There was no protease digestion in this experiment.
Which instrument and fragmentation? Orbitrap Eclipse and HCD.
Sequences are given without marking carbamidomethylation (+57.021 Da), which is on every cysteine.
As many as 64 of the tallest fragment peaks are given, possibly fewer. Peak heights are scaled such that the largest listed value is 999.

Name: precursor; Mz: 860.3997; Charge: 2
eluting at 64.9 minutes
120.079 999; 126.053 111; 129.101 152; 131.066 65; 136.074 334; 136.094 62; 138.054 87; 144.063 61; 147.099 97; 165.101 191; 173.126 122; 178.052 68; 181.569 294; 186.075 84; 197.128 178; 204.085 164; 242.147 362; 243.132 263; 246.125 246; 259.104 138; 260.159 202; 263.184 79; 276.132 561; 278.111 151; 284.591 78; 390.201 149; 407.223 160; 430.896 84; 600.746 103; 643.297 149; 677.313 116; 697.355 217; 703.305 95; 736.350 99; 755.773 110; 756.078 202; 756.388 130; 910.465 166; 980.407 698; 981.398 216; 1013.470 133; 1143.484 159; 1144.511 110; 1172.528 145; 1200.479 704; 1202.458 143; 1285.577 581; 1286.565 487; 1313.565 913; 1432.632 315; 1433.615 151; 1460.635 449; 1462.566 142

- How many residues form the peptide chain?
  15 residues.

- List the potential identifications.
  {"YNAGDRSTDYGIFQI": 0.99}

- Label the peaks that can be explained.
  260.16 y2+
407.22 y3+
278.11 b2+
980.41 b9+
1143.48 b10+
1200.48 b11+
600.75 b11++
1313.57 b12+
1460.64 b13+
242.15 y2-H2O+
243.13 y2-NH3+
390.20 y3-NH3+
677.31 y12-H2O++
1285.58 a12+
1432.63 a13+
276.13 internal FQ
120.08 immonium F
136.07 immonium Y

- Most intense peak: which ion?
  m/z 120.079 = immonium F; the immonium ion of phenylalanine.

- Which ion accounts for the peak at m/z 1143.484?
  The peak at m/z 1143.484 is the ion b10+, which here means the first 10 residues (YNAGDRSTDY), charge 1+.